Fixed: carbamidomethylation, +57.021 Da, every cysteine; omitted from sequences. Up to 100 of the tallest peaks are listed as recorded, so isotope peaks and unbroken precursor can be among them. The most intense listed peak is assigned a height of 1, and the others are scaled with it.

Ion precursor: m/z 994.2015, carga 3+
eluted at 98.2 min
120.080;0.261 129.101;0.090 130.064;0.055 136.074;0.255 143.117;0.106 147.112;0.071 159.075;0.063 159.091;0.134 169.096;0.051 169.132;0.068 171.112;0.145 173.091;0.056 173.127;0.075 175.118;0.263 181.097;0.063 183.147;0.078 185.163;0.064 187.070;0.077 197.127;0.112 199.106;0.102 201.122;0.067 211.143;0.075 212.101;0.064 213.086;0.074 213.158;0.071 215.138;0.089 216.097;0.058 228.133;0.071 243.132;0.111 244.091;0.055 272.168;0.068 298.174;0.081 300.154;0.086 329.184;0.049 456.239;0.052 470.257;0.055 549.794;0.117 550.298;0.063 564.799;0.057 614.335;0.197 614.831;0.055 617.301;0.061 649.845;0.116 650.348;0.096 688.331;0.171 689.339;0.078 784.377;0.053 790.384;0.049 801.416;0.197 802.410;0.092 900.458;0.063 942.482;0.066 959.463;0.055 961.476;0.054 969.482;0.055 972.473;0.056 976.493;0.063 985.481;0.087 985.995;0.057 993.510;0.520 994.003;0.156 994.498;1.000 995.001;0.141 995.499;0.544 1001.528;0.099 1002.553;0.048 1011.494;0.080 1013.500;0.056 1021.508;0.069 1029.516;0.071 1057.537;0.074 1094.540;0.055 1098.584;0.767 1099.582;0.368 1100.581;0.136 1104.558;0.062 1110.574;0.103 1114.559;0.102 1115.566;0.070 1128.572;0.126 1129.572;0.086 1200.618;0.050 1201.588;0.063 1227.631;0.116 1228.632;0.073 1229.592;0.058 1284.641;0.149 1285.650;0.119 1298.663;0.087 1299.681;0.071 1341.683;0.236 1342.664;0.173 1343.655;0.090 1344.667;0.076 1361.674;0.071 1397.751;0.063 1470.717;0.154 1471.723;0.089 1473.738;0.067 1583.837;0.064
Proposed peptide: AVGIDLGTTNSVVAVLEGGEPTVIANAEGAR [fairly high]
Molecular formula: C127H214N36O46
Mass error: +10.5 ppm
Explained intensity: 37%
Cleavages seen: 17 of 30
Measured neutral mass: 2979.583 Da
Residues the ladder does not order: A1-V2, I4-D5, L6-N10, V13-V15, T22-V23, N26-A30
Identified fragments:
y11	1098.584
y11 isotope	1099.582
y1	175.118
y14	1341.683
y8	801.416
y7	688.331
y15	1470.717
y13	1284.641
b2	171.112
a12	1100.581
b12	1128.572
y13 isotope	1285.650
y11++	549.794
y12	1227.631
a2	143.117
b12-H2O	1110.574
y10	1001.528
y15 isotope	1471.723
LEG internal	300.154
b12 isotope	1129.572
PTV internal	298.174
b11-H2O	1011.494
y7 isotope	689.339
y12 isotope	1228.632
b11	1029.516
b3	228.133
b10	942.482
y11++ isotope	550.298
b15	1397.751
y6	617.301
EGG internal	244.091
b5	456.239

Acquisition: Sample conditions: material: tomb wall material. The proteins had been digested by trypsin. Measured on Orbitrap Exploris 480.